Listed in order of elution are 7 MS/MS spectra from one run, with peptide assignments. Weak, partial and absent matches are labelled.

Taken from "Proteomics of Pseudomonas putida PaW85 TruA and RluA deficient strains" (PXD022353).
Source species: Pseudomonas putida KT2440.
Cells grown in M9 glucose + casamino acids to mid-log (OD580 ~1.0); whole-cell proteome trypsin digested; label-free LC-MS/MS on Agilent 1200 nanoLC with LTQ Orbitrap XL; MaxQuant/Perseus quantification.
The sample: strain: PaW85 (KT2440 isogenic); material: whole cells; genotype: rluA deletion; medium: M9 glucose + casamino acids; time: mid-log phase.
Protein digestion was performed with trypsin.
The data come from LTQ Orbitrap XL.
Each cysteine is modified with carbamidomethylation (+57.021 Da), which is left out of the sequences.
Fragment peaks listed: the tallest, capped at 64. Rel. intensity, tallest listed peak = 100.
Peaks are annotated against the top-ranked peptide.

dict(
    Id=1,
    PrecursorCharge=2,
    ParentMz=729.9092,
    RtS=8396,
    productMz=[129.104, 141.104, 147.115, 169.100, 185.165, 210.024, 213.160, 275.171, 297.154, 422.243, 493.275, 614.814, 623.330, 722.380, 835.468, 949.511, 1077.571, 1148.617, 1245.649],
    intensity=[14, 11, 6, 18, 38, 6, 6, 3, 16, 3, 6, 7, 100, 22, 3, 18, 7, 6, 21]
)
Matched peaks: {"147.115": "y1 +K", "275.171": "y2 +Q", "422.243": "y3 +F", "493.275": "y4 +A", "722.380": "y6 +TQ", "835.468": "y7 +L", "949.511": "y8 +N", "1077.571": "y9 +Q", "1148.617": "y10 +A", "1245.649": "y11 +P", "623.330": "y11++", "213.160": "b2 +LV", "614.814": "y11-NH3++", "185.165": "a2", "297.154": "int. PAQ"}
Candidate: LVPAQNLTQAFQK via the M+1 peak, probability 0.99
PTMs: none
Chemical formula: C66H108N18O19
Intensity explained: 84%
Cleavages seen: 10 of 12
Order not shown by the fragments: L1-V2, T8-Q9

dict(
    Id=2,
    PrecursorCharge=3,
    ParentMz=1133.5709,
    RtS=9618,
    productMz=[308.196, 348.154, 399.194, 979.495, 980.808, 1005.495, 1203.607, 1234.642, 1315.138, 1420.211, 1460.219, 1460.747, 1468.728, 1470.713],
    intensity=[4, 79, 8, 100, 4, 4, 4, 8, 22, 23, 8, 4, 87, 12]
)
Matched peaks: {"399.194": "y3 +HDK", "1315.138": "y22++", "1420.211": "y24++ +PL", "1468.728": "y25++ +P", "348.154": "b3 +AFE", "979.495": "y16-NH3++", "1460.219": "y25-NH3++", "308.196": "int. LPP"}
Candidate: AFELPPLPYAHDALQPHISKETLEYHHDK via the M+2 peak, probability 0.60; or something else, probability 0.40

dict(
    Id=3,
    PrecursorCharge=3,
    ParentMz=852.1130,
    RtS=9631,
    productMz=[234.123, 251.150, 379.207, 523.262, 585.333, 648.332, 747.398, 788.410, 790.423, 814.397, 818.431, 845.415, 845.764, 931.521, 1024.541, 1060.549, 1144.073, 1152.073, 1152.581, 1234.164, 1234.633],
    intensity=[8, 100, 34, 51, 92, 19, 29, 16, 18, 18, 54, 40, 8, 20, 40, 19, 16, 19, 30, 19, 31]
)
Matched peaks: {"648.332": "y6", "747.398": "y7 +V", "818.431": "y8 +A", "931.521": "y9 +I", "1060.549": "y10 +E", "1024.541": "b10", "845.764": "precursor-H2O+++"}
Candidate: TTANLSSHVLPDEKEIAVAVESSR via the M+1 peak, probability 0.90
PTMs: none
Chemical formula: C108H181N31O40
Intensity explained: 28%
Cleavages seen: 6 of 23
Order not shown by the fragments: T1-L10, P11-K14, A19-R24

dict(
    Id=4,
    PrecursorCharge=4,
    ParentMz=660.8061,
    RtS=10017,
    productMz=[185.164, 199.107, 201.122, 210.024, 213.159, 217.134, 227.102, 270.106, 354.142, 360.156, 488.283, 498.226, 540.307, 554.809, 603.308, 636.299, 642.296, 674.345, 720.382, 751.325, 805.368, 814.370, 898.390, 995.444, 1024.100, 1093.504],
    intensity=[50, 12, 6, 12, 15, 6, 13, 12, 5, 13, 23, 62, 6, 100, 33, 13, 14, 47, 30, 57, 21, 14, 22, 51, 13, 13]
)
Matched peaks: {"636.299": "y5", "751.325": "y6 +D", "898.390": "y7 +F", "995.444": "y8 +P", "498.226": "y8++", "354.142": "b4-NH3", "642.296": "b11-NH3++", "814.370": "b14-NH3++", "360.156": "int. PFD"}
Candidate: QGGQWQVIHEHWSAPFDMETQK via the M+1 peak, probability 0.55; or something else, probability 0.45

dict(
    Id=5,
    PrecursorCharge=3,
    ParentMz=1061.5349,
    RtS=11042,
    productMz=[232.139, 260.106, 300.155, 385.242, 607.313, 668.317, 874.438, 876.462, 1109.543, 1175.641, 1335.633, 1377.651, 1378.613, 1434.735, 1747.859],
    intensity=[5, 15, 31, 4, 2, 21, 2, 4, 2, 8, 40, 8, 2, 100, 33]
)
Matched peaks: {"232.139": "y2 +GR", "607.313": "y5 +VEF"}
Candidate: EELN[+0.9840]LYESIKASLVASASGM[+15.9949]PPSLAVEFGR, probability 0.30; or EELNLYESIKASLVASASGM[+15.9949]PPSLAVEFGR via the M+1 peak, probability 0.15; or something else, probability 0.55
Either deamidation, or the instrument picked a heavier isotope.

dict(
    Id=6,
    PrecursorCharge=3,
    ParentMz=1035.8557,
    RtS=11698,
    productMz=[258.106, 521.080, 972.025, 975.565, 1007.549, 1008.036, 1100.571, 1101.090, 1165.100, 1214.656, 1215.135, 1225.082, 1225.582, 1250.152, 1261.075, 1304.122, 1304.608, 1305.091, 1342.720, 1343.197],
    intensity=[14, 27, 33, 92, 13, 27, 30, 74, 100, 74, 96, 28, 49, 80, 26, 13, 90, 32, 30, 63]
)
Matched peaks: {"975.565": "y9", "972.025": "y19++", "1007.549": "y20++ +A", "1100.571": "y21++ +W", "1165.100": "y22++ +E", "1214.656": "y23++ +V", "1250.152": "y24++ +A", "1342.720": "y26++ +GQ", "258.106": "b3 +AAD"}
Candidate: AADYGQAVEWAGMRPATPTGVPIIGGTVYR via the M+1 peak, probability 0.65; or AADYGQ[+0.9840]AVEWAGMRPATPTGVPIIGGTVYR, probability 0.20
Either deamidation, or the instrument picked a heavier isotope.

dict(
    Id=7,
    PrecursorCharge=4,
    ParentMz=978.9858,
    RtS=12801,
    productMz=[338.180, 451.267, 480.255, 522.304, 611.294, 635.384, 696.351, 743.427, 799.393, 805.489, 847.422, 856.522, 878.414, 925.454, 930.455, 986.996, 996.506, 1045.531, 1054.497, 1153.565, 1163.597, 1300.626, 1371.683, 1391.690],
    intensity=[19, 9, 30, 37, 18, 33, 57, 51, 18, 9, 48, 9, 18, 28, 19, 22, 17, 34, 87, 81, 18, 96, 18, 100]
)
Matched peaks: {"338.180": "y2 +YR", "451.267": "y3 +L", "522.304": "y4 +A", "635.384": "y5 +I", "805.489": "y7 +GI", "1391.690": "y12", "696.351": "y12++", "1163.597": "b11", "847.422": "b15++", "1045.531": "b19++", "930.455": "b17-H2O++", "986.996": "b18-H2O++", "1300.626": "b24-NH3++"}
Candidate: VHELIANLSADRQDMPSIVVDESPMDDQGIIALYR via the M+2 peak, probability 0.90
PTMs: none
Chemical formula: C168H272N46O57S2
Intensity explained: 57%
Cleavages seen: 9 of 34
Order not shown by the fragments: V1-D11, R12-M15, P16-V19, V20-S23, P24-Q28, G29-I30, Y34-R35